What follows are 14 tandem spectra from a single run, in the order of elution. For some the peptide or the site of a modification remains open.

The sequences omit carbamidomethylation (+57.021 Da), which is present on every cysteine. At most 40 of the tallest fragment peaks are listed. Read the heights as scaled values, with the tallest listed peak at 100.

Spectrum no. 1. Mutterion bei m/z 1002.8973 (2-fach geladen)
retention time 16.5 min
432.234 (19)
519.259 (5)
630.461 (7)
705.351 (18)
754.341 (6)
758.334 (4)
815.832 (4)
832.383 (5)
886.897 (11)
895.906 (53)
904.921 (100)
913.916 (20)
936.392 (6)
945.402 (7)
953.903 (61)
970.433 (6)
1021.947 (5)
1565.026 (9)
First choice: DGSGT[Phospho]PSRHSLS[Phospho]GSSPGMK
Confidence: very low, 10%
Alternatives: DGSGT[Phospho]PSRHSLSGS[Phospho]SPGMK (very low, 10%); DGSGT[Phospho]PSRHSLSGSS[Phospho]PGMK (very low, 10%); DGSGT[Phospho]PSRHS[Phospho]LSGSSPGMK (very low, 10%)
Matched peaks under the best match: [(432.234, "y4"), (519.259, "y5"), (754.341, "y14(2+)"), (945.402, "y18(2+)"), (705.351, "y14-H3PO4(2+)"), (936.392, "y18-H2O(2+)"), (953.903, "precursor-H3PO4(2+)")]

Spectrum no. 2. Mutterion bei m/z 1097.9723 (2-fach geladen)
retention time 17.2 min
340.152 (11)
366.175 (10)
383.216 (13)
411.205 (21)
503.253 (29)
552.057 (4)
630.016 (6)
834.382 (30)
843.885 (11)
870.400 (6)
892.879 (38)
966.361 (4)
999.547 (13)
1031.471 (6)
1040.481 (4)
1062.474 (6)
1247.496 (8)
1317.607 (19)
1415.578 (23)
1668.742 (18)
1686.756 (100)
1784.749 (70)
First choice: GGPGAAPGGASPASSSSAASS[Phospho]PSSGR
Confidence: very low, 35%
Alternatives: GGPGAAPGGASPASSSSAAS[Phospho]SPSSGR (very low, 5%); GGPGAAPGGASPASSSS[Phospho]AASSPSSGR (very low, 5%)
Matched peaks under the best match: [(503.253, "y5"), (1247.496, "y13"), (1415.578, "y15"), (1784.749, "y20"), (892.879, "y20(2+)"), (411.205, "b6"), (1062.474, "y12-H3PO4"), (1317.607, "y15-H3PO4"), (1686.756, "y20-H3PO4"), (843.885, "y20-H3PO4(2+)")]

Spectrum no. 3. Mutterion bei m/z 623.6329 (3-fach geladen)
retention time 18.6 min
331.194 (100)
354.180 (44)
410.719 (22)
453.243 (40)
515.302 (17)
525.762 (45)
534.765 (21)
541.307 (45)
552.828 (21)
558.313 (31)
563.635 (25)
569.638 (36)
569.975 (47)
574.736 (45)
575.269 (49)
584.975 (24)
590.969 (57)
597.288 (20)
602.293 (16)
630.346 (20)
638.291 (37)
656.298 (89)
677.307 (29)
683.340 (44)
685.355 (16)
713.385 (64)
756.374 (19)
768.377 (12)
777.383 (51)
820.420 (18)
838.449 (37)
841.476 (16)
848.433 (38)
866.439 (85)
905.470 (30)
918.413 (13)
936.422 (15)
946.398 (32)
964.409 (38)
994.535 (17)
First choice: ETERAS[Phospho]PIKM[Oxidation]DLAPSK
Confidence: moderate, 80%
Alternatives: ET[Phospho]ERASPIKM[Oxidation]DLAPSK (very low, 10%)
Protein's organism: Homo sapiens
Matched peaks under the best match: [(331.194, "y3"), (630.346, "y6"), (777.383, "y7"), (905.470, "y8"), (453.243, "y8(2+)"), (558.313, "y10(2+)"), (964.409, "b8"), (713.385, "y7-CH4SO"), (841.476, "y8-CH4SO"), (656.298, "b6-H3PO4"), (866.439, "b8-H3PO4"), (946.398, "b8-H2O"), (994.535, "b9-H3PO4"), (685.355, "b12-H3PO4(2+)"), (936.422, "a8"), (590.969, "precursor-H3PO4(3+)")]

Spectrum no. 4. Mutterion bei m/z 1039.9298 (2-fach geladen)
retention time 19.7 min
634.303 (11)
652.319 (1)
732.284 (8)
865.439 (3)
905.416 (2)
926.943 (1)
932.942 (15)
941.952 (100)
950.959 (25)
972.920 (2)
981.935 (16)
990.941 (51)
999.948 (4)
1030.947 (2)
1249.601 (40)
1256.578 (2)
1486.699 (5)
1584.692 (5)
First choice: GNS[Phospho]RPGT[Phospho]PSAEGGSTSSTLR
Confidence: low, 55%
Matched peaks: [(865.439, "y9"), (1249.601, "y13"), (1584.692, "y16"), (1486.699, "y16-H3PO4"), (905.416, "y18-H3PO4(2+)"), (732.284, "b7-H3PO4"), (990.941, "precursor-H3PO4(2+)")]

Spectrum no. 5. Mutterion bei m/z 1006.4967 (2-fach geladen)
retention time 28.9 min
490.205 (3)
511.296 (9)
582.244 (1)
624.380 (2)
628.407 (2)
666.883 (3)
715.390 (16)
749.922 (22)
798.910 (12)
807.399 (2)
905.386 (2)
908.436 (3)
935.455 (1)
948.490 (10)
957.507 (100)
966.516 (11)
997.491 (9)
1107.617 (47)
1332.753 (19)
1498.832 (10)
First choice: ASQEPS[Phospho]PKPGTEVIPAAPR
Confidence: high, 90%
Theoretical neutral mass: 2010.9776 Da | Mass error: +0.6 ppm | Protein's organism: Homo sapiens | Residues the ladder does not order: A1-E4, P5-S6, P7-K8, P9-V13, P15-R19
Matched peaks: [(511.296, "y5"), (624.380, "y6"), (1107.617, "y11"), (1332.753, "y13"), (666.883, "y13(2+)"), (798.910, "y15(2+)"), (1498.832, "y15-H3PO4"), (749.922, "y15-H3PO4(2+)"), (582.244, "b6-H3PO4"), (807.399, "b8-H3PO4"), (957.507, "precursor-H3PO4(2+)"), (997.491, "precursor-H2O(2+)"), (490.205, "internal PS[Phospho]PK")]

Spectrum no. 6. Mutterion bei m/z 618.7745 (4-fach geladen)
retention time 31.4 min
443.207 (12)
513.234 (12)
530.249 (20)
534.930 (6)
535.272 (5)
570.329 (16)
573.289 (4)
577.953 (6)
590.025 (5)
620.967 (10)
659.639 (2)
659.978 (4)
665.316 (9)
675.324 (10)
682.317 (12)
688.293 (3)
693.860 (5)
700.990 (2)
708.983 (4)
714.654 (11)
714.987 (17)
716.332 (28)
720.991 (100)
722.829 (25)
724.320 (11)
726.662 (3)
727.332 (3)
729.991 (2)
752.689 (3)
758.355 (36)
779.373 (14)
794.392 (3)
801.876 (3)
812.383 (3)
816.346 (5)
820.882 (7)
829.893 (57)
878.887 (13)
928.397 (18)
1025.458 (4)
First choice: T[Phospho]LDSDEERPRPAPPDWSHMR
Confidence: low, 50%
Alternatives: TLDS[Phospho]DEERPRPAPPDWSHMR (low, 40%)
Protein's organism: Homo sapiens
Matched peaks under the best match: [(530.249, "y4"), (716.332, "y5"), (928.397, "y7"), (1025.458, "y8"), (513.234, "y8(2+)"), (675.324, "y11(2+)"), (534.930, "y13(3+)"), (577.953, "y14(3+)"), (620.967, "y15(3+)"), (726.662, "y18(3+)"), (724.320, "b12(2+)"), (878.887, "b15(2+)"), (829.893, "b15-H3PO4(2+)")]

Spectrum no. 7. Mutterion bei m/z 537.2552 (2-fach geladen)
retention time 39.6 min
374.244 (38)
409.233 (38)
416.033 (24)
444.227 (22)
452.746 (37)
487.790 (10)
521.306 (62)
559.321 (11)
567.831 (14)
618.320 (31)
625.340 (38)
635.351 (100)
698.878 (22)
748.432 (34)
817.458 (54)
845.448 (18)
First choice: ASS[Phospho]LNFLNK
Confidence: high, 95%
Theoretical neutral mass: 1072.4954 Da | Mass error: +0.4 ppm | Protein's organism: Homo sapiens | Residues the ladder does not order: A1-S3, L7-K9
Matched peaks: [(374.244, "y3"), (521.306, "y4"), (635.351, "y5"), (748.432, "y6"), (618.320, "y5-NH3"), (817.458, "y7-H3PO4"), (409.233, "y7-H3PO4(2+)"), (452.746, "y8-H3PO4(2+)")]

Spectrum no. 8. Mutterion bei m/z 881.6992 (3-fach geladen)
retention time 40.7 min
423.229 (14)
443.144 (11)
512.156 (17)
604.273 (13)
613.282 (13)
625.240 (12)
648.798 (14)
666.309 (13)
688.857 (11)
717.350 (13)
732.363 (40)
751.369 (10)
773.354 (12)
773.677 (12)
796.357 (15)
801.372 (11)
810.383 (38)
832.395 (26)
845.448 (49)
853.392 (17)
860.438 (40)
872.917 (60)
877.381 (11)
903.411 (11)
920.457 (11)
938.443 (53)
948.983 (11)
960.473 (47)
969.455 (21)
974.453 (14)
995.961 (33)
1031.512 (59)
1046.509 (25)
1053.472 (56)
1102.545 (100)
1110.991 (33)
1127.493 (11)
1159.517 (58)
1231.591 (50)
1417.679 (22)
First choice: SAS[Phospho]PDDDLGSSNWEAADLGNEERK
Confidence: high, 90%
Alternatives: S[Phospho]ASPDDDLGSSNWEAADLGNEERK (very low, 10%)
Theoretical neutral mass: 2642.0770 Da | Mass error: -0.5 ppm | Protein's organism: Homo sapiens | Residues the ladder does not order: S1-S3, L8-G9, S10-N12, G19-K24
Matched peaks under the best match: [(732.363, "y6"), (845.448, "y7"), (423.229, "y7(2+)"), (960.473, "y8"), (1031.512, "y9"), (1102.545, "y10"), (1231.591, "y11"), (1417.679, "y12"), (853.392, "y15(2+)"), (938.443, "y17(2+)"), (995.961, "y18(2+)"), (1053.472, "y19(2+)"), (1110.991, "y20(2+)"), (1159.517, "y21(2+)"), (801.372, "y14-NH3(2+)"), (443.144, "internal PDDD")]

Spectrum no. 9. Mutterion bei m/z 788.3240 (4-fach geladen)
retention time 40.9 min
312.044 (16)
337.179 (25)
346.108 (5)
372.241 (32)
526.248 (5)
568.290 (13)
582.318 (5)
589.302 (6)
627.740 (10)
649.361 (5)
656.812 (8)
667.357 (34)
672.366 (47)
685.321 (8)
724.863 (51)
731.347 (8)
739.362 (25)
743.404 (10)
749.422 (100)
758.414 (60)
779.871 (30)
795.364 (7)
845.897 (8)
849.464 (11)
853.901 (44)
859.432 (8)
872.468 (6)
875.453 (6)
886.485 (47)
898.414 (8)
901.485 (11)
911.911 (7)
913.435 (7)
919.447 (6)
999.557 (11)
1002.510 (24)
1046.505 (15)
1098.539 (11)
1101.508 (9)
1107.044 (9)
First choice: KSGVS[Phospho]SDNEDDDDEEDGNYLHPSLFASK
Confidence: very low, 20%
Alternatives: KS[Phospho]GVSSDNEDDDDEEDGNYLHPSLFASK (very low, 20%); KSGVSS[Phospho]DNEDDDDEEDGNYLHPSLFASK (very low, 20%)
Matched peaks under the best match: [(749.422, "y7"), (886.485, "y8"), (999.557, "y9"), (667.357, "y12(2+)"), (724.863, "y13(2+)"), (853.901, "y15(2+)")]

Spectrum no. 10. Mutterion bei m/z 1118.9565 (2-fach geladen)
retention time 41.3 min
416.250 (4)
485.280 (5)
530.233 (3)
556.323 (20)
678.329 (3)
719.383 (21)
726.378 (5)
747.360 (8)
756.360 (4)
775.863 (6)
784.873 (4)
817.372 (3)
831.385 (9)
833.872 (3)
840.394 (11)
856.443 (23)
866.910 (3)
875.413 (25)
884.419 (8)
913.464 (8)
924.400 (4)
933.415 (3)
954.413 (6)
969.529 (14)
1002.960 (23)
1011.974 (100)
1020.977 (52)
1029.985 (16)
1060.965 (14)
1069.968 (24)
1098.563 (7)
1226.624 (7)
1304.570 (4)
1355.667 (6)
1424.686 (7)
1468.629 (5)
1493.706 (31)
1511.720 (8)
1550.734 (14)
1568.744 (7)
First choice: SWAQGSS[Phospho]EQELHYAS[Phospho]LQR
Confidence: low, 50%
Alternatives: SWAQGS[Phospho]SEQELHYAS[Phospho]LQR (low, 45%)
Protein's organism: Homo sapiens
Matched peaks under the best match: [(817.372, "y6"), (954.413, "y7"), (530.233, "b5"), (485.280, "y4-H3PO4"), (556.323, "y5-H3PO4"), (719.383, "y6-H3PO4"), (856.443, "y7-H3PO4"), (969.529, "y8-H3PO4"), (1098.563, "y9-H3PO4"), (1226.624, "y10-H3PO4"), (1355.667, "y11-H3PO4"), (678.329, "y11-H3PO4(2+)"), (833.872, "y14-H3PO4(2+)"), (933.415, "y16-H3PO4(2+)"), (1069.968, "precursor-H3PO4(2+)")]

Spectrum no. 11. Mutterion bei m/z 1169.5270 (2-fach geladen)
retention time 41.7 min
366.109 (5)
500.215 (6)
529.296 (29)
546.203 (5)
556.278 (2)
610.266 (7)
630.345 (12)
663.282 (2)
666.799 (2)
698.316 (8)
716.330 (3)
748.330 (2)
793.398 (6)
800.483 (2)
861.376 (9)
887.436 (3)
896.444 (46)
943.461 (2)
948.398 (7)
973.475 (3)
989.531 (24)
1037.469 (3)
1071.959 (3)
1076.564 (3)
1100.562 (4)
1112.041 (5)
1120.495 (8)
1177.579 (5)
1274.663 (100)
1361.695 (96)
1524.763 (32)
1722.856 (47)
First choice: YSPTS[Phospho]PTYSPTSPVYTPTSPK
Confidence: moderate, 70%
Alternatives: YS[Phospho]PTSPTYSPTSPVYTPTSPK (very low, 25%)
Protein's organism: Homo sapiens
Matched peaks under the best match: [(529.296, "y5"), (630.345, "y6"), (989.531, "y9"), (1076.564, "y10"), (1274.663, "y12"), (1361.695, "y13"), (1524.763, "y14"), (1722.856, "y16"), (896.444, "y17-H3PO4(2+)"), (716.330, "b7-H3PO4"), (366.109, "internal PTS[Phospho]")]

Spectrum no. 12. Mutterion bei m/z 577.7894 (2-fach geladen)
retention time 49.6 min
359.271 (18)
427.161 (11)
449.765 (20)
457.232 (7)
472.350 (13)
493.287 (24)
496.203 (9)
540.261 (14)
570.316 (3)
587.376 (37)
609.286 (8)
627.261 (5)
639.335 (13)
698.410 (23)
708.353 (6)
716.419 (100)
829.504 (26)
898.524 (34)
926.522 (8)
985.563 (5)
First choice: ASS[Phospho]LEDLVLK
Confidence: high, 95%
Theoretical neutral mass: 1153.5632 Da | Mass error: +0.9 ppm | Protein's organism: Homo sapiens | Residues the ladder does not order: A1-S3, L7-K10
Matched peaks: [(472.350, "y4"), (587.376, "y5"), (716.419, "y6"), (829.504, "y7"), (698.410, "y6-H2O"), (898.524, "y8-H3PO4"), (449.765, "y8-H3PO4(2+)"), (985.563, "y9-H3PO4"), (493.287, "y9-H3PO4(2+)"), (457.232, "internal EDLV")]

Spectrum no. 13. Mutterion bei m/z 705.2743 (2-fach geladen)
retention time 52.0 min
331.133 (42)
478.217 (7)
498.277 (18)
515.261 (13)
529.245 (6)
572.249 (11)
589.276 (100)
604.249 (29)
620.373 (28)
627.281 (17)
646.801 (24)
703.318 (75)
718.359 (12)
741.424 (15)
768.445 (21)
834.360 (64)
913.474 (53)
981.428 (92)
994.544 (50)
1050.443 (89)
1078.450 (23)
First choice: NFS[Phospho]FMNPGMER
Confidence: very high, 99%
Theoretical neutral mass: 1408.5305 Da | Mass error: +2.5 ppm | Protein's organism: Homo sapiens | Residues the ladder does not order: N1-S3, P7-R11
Matched peaks: [(589.276, "y5"), (703.318, "y6"), (834.360, "y7"), (981.428, "y8"), (572.249, "y5-NH3"), (1050.443, "y9-H3PO4"), (478.217, "b4-H3PO4")]

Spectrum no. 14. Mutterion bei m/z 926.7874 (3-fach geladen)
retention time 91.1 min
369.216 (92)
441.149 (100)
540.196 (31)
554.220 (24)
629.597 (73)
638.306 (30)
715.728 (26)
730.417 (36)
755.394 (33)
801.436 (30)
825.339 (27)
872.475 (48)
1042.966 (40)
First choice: [Acetyl]-AAIAASEVLVDSAEEGS[Phospho]LAAAAELAAQK
Confidence: low, 50%
Alternatives: [Acetyl]-AAIAASEVLVDS[Phospho]AEEGSLAAAAELAAQK (very low, 10%)
Matched peaks under the best match: [(730.417, "y7"), (801.436, "y8"), (872.475, "y9"), (369.216, "b4"), (755.394, "b8"), (638.306, "b7-H2O")]

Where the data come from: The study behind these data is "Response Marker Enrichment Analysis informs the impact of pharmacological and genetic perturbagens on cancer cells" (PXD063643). The sample under study is from Homo sapiens. This study builds and validates an enrichment method, Response Marker Enrichment Analysis, for inferring the effects of drugs on cancer cells from proteomics data. In this phosphoproteomics set, three acute myeloid leukaemia cell lines (P31/FUJ, MV4-11, HL-60) were treated with cytarabine for 2, 6 or 24 hours or left as controls, in triplicate, to build compound activity marker signatures. Recorded for this sample: strain: P31/FUJ; material: acute myeloid leukaemia cell line cells; health: acute myeloid leukaemia; treatment: cytarabine; dose: 2 µM; time: 6 h; extract: phosphopeptide enrichment (TiO2). enzyme=trypsin. The mass spectrometer was Q Exactive.